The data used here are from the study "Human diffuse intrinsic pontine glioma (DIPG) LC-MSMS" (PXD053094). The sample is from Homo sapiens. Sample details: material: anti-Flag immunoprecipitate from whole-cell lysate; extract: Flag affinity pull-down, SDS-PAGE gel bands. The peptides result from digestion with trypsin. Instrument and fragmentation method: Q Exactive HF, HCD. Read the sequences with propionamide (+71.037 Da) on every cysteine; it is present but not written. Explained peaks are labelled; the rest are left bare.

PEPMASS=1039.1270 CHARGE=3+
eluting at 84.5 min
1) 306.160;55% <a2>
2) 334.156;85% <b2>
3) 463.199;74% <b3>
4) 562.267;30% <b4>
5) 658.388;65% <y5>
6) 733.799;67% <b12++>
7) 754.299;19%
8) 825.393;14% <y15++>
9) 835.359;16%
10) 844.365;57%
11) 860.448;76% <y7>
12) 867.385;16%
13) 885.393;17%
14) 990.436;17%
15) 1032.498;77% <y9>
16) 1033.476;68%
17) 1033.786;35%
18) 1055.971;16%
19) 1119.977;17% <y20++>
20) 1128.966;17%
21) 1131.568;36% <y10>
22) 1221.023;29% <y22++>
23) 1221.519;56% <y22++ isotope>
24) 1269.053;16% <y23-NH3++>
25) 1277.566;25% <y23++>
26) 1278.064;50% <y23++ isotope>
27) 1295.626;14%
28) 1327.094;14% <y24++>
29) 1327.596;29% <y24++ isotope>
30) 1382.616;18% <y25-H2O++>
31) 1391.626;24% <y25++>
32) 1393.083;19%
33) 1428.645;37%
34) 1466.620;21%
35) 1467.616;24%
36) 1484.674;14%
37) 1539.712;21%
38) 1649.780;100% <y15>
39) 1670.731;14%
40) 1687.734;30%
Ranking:
1. FWEVISDEHGIDPSGNYVGDSDLQLER and a potassium ion in place of a proton (+37.956 Da), position not fixed by the fragments: about even
Neutral mass: 3114.359 Da